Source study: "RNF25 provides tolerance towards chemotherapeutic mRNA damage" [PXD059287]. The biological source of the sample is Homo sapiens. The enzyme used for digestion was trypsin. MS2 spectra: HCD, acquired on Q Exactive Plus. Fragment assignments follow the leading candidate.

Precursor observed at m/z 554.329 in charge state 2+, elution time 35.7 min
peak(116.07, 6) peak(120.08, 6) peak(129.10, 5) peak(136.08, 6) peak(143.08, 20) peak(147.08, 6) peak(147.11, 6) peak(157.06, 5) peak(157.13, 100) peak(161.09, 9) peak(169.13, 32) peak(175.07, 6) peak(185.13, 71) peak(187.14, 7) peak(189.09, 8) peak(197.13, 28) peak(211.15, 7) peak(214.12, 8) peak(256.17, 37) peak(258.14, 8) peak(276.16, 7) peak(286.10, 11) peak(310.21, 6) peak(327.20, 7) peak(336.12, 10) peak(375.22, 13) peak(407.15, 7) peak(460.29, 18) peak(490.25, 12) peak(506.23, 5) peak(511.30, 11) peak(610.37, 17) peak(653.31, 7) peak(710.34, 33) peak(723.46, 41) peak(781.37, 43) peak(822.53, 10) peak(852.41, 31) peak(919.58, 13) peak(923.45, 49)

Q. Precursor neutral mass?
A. 1106.643 Da, which is the difference m/z − 1.00728 multiplied by 2.

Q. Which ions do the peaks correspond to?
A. 511.30: y5; 610.37: y6 +V; 723.46: y7 +I; 822.53: y8 +V; 919.58: y9 +P; 460.29: y9^2; 189.09: b2 +ST; 161.09: a2; 258.14: a3

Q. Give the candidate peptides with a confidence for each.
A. STPVIVSATTK[Label:2H(4)], probability 90%

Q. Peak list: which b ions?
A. b2.

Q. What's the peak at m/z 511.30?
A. The ion y5 gives the peak at m/z 511.30; it corresponds to the last 5 residues (SATTK), charge 1+.

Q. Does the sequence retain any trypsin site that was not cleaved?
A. No site was missed.

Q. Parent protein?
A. A-kinase anchor protein 12 (AKAP12, Q02952), residues 1483 to 1493.